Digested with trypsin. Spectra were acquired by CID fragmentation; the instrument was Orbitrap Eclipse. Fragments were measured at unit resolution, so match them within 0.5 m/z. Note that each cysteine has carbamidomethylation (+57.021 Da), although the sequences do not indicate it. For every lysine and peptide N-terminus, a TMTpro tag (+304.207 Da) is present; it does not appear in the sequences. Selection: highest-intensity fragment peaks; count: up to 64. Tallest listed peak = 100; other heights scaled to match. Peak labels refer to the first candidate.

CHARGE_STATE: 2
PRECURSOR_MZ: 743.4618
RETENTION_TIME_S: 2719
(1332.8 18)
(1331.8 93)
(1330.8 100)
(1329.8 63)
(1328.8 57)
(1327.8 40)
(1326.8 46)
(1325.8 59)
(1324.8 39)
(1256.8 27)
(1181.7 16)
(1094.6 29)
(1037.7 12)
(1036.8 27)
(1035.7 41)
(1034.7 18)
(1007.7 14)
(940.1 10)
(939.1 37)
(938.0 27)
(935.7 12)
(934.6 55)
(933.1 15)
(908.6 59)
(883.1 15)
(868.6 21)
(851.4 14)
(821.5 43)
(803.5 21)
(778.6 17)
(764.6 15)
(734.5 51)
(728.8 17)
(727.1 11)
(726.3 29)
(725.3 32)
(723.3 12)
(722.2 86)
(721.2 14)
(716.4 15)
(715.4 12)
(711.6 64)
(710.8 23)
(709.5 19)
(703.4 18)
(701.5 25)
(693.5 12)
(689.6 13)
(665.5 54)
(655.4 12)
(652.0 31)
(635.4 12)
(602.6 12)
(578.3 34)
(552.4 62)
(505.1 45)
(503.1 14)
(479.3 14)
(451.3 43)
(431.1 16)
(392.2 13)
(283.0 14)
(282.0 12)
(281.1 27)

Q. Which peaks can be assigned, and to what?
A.
552.4  y2
665.5  y3
764.6  y4
851.4  y5
908.6  y6
1007.7  y7
1094.6  y8
392.2  b1
479.3  b2
578.3  b3
635.4  b4
821.5  b6
934.6  b7
1035.7  b8
803.5  b6-18
451.3  y1 or a2
734.5  p-18(2+)
935.7  b7 13C
1036.8  b8 13C

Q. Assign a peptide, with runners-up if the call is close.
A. SSVGSVITK [99%]

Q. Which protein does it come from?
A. Tumor protein D52 (TPD52, P55327), residues 155 to 163.

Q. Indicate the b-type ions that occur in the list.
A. b1, b2, b3, b4, b6, b7 and b8.